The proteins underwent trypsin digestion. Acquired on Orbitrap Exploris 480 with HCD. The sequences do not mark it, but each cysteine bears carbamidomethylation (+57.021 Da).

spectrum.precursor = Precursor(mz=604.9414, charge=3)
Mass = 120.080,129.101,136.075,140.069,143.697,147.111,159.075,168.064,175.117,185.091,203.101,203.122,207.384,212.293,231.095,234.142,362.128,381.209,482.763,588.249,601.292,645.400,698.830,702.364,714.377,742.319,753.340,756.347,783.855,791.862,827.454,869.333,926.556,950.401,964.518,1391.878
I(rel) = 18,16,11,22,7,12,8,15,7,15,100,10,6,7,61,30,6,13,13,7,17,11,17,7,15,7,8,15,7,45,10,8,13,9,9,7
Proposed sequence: TEADNTGCHLIGYFSK
Probability correct: 90%
Other possibilities: none found
PTMs: only the fixed ones; Elemental formula: C78H117N21O27S; Calculated mass: 1811.8148 Da; Precursor error: -6.9 ppm; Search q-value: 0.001; Organism: Homo sapiens; Measured neutral mass: 1811.802 Da; Stretches of unproven order: T1-E2, N5-C8, G12-Y13
Fragment annotation: y1 +K = 147.11; y2 +S = 234.14; y3 +F = 381.21; y5 +GY = 601.29; y6 +I = 714.38; y7 +L = 827.45; y8 +H = 964.52; y8^2+ = 482.76; y12^2+ = 698.83; y13^2+ +D = 756.35; y14^2+ +A = 791.86; b2 +TE = 231.10; y1-18 = 129.10; a2 = 203.10; TG internal = 159.08; F immonium = 120.08; Y immonium = 136.08